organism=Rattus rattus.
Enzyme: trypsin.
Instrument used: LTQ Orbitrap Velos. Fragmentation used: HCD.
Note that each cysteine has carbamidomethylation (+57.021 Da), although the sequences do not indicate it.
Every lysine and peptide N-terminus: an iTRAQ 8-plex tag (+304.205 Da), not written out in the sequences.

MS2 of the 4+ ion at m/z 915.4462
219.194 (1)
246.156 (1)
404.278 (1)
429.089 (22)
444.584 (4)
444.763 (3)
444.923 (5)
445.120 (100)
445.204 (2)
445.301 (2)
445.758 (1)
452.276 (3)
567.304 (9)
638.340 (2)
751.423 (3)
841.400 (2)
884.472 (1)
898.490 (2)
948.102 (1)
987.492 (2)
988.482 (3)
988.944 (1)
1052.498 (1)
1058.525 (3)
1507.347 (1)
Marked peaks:
  246.156 y2
  404.278 b1
  987.492 y9
  1058.525 y10
Putative peptide: VGPDTERIYDDDFFQNLDGVANALDNVDAR (0.60)